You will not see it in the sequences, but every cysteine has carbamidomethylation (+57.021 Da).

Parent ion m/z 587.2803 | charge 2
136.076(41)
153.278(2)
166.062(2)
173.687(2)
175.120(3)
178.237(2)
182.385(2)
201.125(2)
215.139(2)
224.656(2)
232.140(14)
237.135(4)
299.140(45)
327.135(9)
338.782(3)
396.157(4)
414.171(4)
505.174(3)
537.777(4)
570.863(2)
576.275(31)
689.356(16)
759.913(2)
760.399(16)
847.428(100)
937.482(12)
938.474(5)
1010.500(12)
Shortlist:
  YYSAITQDGR (confidence 0.99)
Modifications: none
Chemical formula: C51H76N14O18
Error: -0.1 ppm
Neutral mass: 1172.546 Da
Order not shown by the fragments: T6-D8
Assignments:
imm Y: 136.076
y1: 175.120
int IT: 215.139
y2: 232.140
a2: 299.140
b2: 327.135
b3-H2O: 396.157
b3: 414.171
y5: 576.275
y6: 689.356
y7: 760.399
y8: 847.428
y9: 1010.500

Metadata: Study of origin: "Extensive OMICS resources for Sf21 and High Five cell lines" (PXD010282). Organisms in this study: Spodoptera frugiperda and Trichoplusia ni. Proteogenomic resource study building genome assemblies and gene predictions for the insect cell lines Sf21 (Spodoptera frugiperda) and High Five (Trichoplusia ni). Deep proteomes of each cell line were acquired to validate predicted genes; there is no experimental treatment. Conditions of this sample: strain: High Five; material: cells; extract: tryptic peptides, high pH reversed-phase prefractionated; method: MaxQuant Andromeda peak list, HCD FTMS. For digestion, trypsin was used. These are deconvoluted peaks, so an ion of higher charge, the precursor included, can appear at its 1+ m/z.